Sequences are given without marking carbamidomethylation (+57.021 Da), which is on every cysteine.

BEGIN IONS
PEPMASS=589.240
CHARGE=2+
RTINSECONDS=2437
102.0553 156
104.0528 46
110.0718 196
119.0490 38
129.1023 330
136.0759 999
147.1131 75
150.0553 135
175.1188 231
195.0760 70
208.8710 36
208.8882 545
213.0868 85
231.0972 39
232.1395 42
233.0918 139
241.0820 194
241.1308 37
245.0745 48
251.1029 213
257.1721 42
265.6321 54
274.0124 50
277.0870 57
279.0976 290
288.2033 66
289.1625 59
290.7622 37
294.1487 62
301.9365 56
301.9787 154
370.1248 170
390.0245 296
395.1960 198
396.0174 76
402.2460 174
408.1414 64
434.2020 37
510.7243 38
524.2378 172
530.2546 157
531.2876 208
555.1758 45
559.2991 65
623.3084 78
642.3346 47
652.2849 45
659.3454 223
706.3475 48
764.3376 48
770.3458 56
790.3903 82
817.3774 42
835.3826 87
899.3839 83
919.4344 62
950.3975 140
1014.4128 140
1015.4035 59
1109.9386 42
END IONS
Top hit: YDEM[Oxidation]VETM[Oxidation]K
Posterior probability: 99%
Also possible: none
Mods: oxidation on M4 and oxidation on M8
Chemical formula: C48H76N10O20S2
Calculated mass: 1176.4679 Da
Share of listed intensity explained: 42%
Backbone bonds with an ion: 8 of 8
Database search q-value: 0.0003
Neutral mass: 1176.465 Da
Peak annotations: imm E = 102.0553, imm M = 104.0528, y(1)-H2O = 129.1023, imm Y = 136.0759, y(1) = 147.1131, a(2) = 251.1029, b(2) = 279.0976, y(2) = 294.1487, y(3) = 395.1960, b(3) = 408.1414, y(4) = 524.2378, b(4) = 555.1758, y(5) = 623.3084, y(6)-CH4SO = 706.3475, y(6) = 770.3458, y(7)-CH4SO = 835.3826, y(7) = 899.3839, y(8) = 1014.4128

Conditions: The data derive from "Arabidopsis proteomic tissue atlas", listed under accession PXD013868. This one is from Arabidopsis thaliana. Sample conditions: strain: Columbia-0; genotype: wild type. Protease for the digest: trypsin. The instrument was Q Exactive HF, and the fragmentation method was HCD.